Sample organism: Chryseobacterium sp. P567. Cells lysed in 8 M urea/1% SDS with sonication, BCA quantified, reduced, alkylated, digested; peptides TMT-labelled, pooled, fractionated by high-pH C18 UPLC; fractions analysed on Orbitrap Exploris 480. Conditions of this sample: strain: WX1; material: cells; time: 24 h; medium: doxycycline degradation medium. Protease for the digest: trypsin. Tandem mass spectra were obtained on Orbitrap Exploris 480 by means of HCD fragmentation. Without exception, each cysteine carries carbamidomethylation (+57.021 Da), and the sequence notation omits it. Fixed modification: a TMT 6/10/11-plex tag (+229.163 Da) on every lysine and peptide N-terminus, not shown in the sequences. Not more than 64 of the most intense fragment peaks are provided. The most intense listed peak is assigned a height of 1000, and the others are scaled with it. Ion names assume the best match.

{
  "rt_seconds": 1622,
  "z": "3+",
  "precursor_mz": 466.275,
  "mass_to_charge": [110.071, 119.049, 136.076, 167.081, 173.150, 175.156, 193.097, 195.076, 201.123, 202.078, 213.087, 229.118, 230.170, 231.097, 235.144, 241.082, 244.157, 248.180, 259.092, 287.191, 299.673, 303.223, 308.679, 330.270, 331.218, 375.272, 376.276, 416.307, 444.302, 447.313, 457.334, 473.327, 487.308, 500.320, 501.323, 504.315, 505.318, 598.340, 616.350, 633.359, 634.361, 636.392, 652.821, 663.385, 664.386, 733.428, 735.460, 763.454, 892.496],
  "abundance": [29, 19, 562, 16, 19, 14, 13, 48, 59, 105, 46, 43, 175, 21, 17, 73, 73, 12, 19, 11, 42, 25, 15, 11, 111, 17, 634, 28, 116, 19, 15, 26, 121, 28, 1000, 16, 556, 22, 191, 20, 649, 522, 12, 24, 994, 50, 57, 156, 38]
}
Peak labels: y1 +K 376.28, y2 +E 505.32, y3 +E 634.36, y4 +V 733.43, b1 +T 331.22, b2 +L 444.30, b3 +G 501.32, b4 +Y 664.39, b5 +V 763.45, b6 +E 892.50, y2-H2O 487.31, y2-H2O^2 244.16, y3-H2O 616.35, y3-H2O^2 308.68, a1 303.22, a2 416.31, a3 473.33, a4 636.39, a5 735.46, internal VE-CO 201.12, internal VE 229.12, internal EE-CO 231.10, internal EE-H2O 241.08, internal EE 259.09, Y immonium 136.08, cleaved tag 230.17
Assignment: TLGYVEEK, 99%
PTMs: only the fixed ones
Formula: C58[13C]8H107N11[15N]2O19
Cleavages seen: 7 of 7
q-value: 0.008
Precursor neutral mass: 1395.803 Da